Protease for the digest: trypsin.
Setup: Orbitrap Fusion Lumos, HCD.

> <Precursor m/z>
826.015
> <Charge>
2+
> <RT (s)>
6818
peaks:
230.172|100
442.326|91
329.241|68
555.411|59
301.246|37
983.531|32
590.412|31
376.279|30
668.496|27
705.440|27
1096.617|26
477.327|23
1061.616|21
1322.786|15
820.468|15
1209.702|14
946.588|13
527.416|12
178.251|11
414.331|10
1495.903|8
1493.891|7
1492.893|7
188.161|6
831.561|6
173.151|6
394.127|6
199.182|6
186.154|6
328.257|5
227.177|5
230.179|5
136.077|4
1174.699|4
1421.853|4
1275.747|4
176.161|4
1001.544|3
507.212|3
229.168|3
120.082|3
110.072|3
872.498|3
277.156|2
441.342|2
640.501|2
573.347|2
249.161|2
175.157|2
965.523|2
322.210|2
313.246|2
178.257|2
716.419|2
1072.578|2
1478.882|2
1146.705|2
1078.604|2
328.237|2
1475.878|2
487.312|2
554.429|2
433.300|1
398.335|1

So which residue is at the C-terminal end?
Residue: lysine (K).

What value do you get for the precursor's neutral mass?
The m/z less the proton mass (1.00728), all multiplied by 2, is 1650.015 Da.

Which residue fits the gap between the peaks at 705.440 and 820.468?
gap=115.028; residue=aspartate (D); residue mass=115.027

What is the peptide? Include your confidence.
1) (+229.16)-VLIIYDDLTK(+229.16): 99%

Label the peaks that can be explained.
376.28 y1, 477.33 y2, 590.41 y3, 705.44 y4, 820.47 y5, 983.53 y6, 1096.62 y7, 1209.70 y8, 1322.79 y9, 329.24 b1, 442.33 b2, 555.41 b3, 668.50 b4, 831.56 b5, 946.59 b6, 1061.62 b7, 1174.70 b8, 1275.75 b9, 965.52 y6-H2O, 1078.60 y7-H2O, 301.25 a1, 414.33 a2, 527.42 a3, 640.50 a4, 1146.71 a8, 199.18 internal LI-CO, 227.18 internal LI, 249.16 internal IY-CO, 277.16 internal IY, 394.13 internal YDD, 507.21 internal IYDD, 136.08 Y immonium, 230.17 tag ion